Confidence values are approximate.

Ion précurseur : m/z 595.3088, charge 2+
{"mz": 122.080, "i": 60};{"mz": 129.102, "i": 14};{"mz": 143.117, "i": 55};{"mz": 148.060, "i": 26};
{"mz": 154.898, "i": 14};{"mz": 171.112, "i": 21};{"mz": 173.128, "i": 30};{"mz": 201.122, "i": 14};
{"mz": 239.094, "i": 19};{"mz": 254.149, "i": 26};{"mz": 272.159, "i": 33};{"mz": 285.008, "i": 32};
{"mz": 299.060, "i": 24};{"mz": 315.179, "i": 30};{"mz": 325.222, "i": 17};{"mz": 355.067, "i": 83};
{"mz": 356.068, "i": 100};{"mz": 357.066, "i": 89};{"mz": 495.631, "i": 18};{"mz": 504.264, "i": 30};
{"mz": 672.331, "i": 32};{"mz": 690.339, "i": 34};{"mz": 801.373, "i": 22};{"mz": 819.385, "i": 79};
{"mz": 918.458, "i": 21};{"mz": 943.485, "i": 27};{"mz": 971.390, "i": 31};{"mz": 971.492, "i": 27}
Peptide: GLTVEWKEVE 99%
Chemical formula: C54H84N12O18 | Calculated mass: 1188.6027 Da | Mass error: +0.3 ppm | Backbone bonds with an ion: 7 of 9 | Source protein: BRO1 domain-containing protein (SS50377_16005, V6LTV5) | Species: Spironucleus salmonicida | Neutral mass: 1188.603 Da
Fragment assignments:
- a2, 143.117
- y1, 148.060
- b2, 171.112
- TV-CO internal, 173.128
- TV internal, 201.122
- b3-H2O, 254.149
- b3, 272.159
- WK internal, 315.179
- y4, 504.264
- y5-H2O, 672.331
- y5, 690.339
- y6-H2O, 801.373
- y6, 819.385
- y7, 918.458
- b8, 943.485

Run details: The sample analysed here came from Spironucleus salmonicida. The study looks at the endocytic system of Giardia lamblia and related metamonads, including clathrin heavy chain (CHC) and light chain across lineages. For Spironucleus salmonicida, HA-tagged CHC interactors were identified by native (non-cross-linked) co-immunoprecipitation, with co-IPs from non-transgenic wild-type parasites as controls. The sample: extract: native anti-HA co-immunoprecipitation eluate. Protein digestion was performed with trypsin. MS/MS acquired on Orbitrap Fusion Lumos.